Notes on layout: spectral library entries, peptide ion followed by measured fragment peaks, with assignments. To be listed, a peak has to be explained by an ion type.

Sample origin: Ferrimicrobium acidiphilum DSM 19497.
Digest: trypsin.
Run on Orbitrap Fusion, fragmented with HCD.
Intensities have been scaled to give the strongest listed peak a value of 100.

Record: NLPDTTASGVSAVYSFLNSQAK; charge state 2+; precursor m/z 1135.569
(314.137) 9 (int. PDT),
(660.372) 17 (y6),
(894.478) 27 (y8),
(956.466) 11 (b10),
(1013.005) 26 (y20-H2O 2+),
(1022.012) 100 (y20 2+),
(1057.542) 39 (y9),
(1126.578) 14 (parent-H2O 2+),
(1156.608) 29 (y10),
(1227.634) 17 (y11),
(1314.677) 68 (y12),
(1470.772) 25 (y14),
(1557.798) 46 (y15),
(1628.839) 24 (y16),
(1729.902) 15 (y17)
P(correct): 0.99

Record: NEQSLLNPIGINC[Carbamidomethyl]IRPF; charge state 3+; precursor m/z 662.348
(216.098) 4 (a2),
(228.134) 2 (int. LN),
(244.093) 6 (b2),
(263.139) 9 (y2),
(268.167) 3 (int. PIG),
(329.184) 3 (int. QSL),
(372.151) 5 (b3),
(403.703) 2 (y6 2+),
(419.240) 9 (y3),
(441.175) 4 (b4-H2O),
(459.183) 4 (b4),
(532.325) 6 (y4),
(554.258) 8 (b5-H2O),
(572.267) 9 (b5),
(593.824) 10 (y10 2+),
(685.353) 10 (b6),
(692.359) 7 (y5),
(781.378) 3 (b7-H2O),
(782.375) 12 (b7-NH3),
(799.396) 28 (b7),
(806.399) 25 (y6),
(896.453) 4 (b8),
(919.484) 9 (y7),
(959.480) 6 (y8-NH3),
(976.504) 100 (y8),
(1038.557) 3 (a10),
(1049.519) 3 (b10-NH3),
(1066.551) 3 (b10),
(1089.587) 6 (y9),
(1186.641) 10 (y10)
P(correct): 0.99

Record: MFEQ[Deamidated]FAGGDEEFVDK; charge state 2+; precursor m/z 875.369
(147.114) 2 (y1),
(251.121) 30 (a2),
(259.092) 8 (int. EQ[Deamidated]),
(262.140) 13 (y2),
(277.118) 6 (int. FE),
(279.116) 19 (b2),
(361.209) 5 (y3),
(388.153) 4 (int. FEQ[Deamidated]-H2O),
(406.161) 15 (int. FEQ[Deamidated]),
(408.160) 16 (b3),
(508.278) 8 (y4),
(509.205) 3 (a4),
(537.201) 16 (b4),
(637.318) 4 (y5),
(656.274) 7 (a5),
(684.267) 9 (b5),
(727.316) 4 (y13-H2O 2+),
(755.311) 9 (b6),
(766.364) 7 (y6),
(881.388) 5 (y7),
(938.412) 25 (y8),
(995.433) 100 (y9),
(1066.469) 80 (y10),
(1213.537) 53 (y11),
(1324.572) 4 (y12-H2O),
(1342.580) 27 (y12),
(1453.612) 5 (y13-H2O),
(1454.584) 3 (y13-NH3),
(1471.623) 25 (y13)
P(correct): 0.99

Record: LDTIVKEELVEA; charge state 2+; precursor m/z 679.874
(187.144) 4 (int. TI-CO),
(201.087) 100 (y2-H2O),
(201.123) 13 (a2),
(215.139) 5 (int. TI),
(219.098) 20 (y2),
(229.119) 33 (b2),
(312.156) 13 (b3-H2O),
(318.166) 6 (y3),
(330.167) 22 (b3),
(372.176) 6 (int. EEL),
(415.256) 6 (a4),
(425.241) 12 (b4-H2O),
(429.236) 8 (int. DTIV),
(443.252) 13 (b4),
(464.757) 5 (b8 2+),
(471.245) 4 (int. EELV),
(486.257) 5 (int. VKEE),
(500.272) 13 (int. KEEL),
(514.324) 3 (a5),
(524.310) 6 (b5-H2O),
(542.319) 12 (b5),
(670.412) 6 (b6),
(781.447) 3 (b7-H2O),
(799.454) 14 (b7),
(817.431) 13 (y7),
(910.490) 9 (b8-H2O),
(916.504) 16 (y8),
(928.499) 49 (b8),
(1023.571) 14 (b9-H2O),
(1029.587) 5 (y9),
(1041.583) 83 (b9),
(1122.645) 11 (b10-H2O),
(1130.632) 7 (y10),
(1140.652) 37 (b10)
P(correct): 0.99

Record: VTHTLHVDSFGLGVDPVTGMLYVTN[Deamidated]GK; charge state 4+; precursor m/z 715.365
(157.096) 7 (int. GV),
(169.134) 13 (int. PV-CO),
(197.128) 8 (int. PV),
(280.165) 7 (int. PVT-H2O),
(298.175) 6 (int. PVT),
(319.161) 16 (y3),
(420.210) 15 (y4),
(519.274) 13 (y5),
(559.288) 19 (b16 3+),
(597.802) 35 (b11 2+),
(640.839) 19 (y12 2+),
(654.341) 21 (b12 2+),
(654.844) 23 (b12 2+ 13C),
(682.345) 45 (y6),
(682.855) 67 (b13 2+),
(683.356) 70 (b13 2+ 13C),
(780.901) 11 (b15-H2O 2+),
(789.902) 100 (b15 2+),
(795.425) 29 (y7),
(838.432) 15 (b16 2+),
(926.464) 12 (y8),
(957.984) 10 (b19-H2O 2+),
(966.996) 18 (b19 2+),
(983.491) 43 (y9),
(1084.539) 65 (y10),
(1578.805) 14 (b15)
P(correct): 0.95